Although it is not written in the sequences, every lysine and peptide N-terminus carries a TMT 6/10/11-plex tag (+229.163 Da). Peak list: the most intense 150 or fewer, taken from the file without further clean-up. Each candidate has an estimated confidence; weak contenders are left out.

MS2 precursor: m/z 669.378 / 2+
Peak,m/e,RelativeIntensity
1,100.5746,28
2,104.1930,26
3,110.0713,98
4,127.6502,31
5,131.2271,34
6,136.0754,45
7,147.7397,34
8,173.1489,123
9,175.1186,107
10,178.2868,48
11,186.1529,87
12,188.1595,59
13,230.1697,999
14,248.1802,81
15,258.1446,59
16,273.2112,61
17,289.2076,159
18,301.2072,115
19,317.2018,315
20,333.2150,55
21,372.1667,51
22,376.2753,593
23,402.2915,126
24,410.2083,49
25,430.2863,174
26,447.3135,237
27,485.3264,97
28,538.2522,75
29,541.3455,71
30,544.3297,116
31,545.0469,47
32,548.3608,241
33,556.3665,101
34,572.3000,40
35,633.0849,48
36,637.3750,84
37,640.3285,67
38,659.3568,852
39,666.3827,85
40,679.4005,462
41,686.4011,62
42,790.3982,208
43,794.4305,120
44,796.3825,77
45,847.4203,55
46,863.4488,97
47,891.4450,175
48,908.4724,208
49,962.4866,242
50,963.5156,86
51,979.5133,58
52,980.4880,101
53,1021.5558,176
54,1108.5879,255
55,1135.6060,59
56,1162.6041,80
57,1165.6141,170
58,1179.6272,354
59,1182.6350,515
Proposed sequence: SLNDMTAK
Assignment confidence: confident, 99%
Elemental formula: C51[13C]8H102N12[15N]2O18S; Monoisotopic mass: 1336.7426 Da; Intensity explained: 59%; Cleavages seen: 7 of 7; Measured neutral mass: 1336.741 Da
Fragment assignments:
376.2753 → y1
447.3135 → y2
548.3608 → y3
679.4005 → y4
794.4305 → y5
908.4724 → y6
1021.5558 → y7
317.2018 → b1
430.2863 → b2
544.3297 → b3
659.3568 → b4
790.3982 → b5
891.4450 → b6
962.4866 → b7
289.2076 → a1
402.2915 → a2
863.4488 → a6
230.1697 → tag ion

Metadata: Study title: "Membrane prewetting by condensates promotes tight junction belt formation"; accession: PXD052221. This sample is of Canis lupus familiaris origin. Conditions of this sample: strain: MDCK-II. Proteolytic enzyme: trypsin. Run on Orbitrap Fusion Lumos.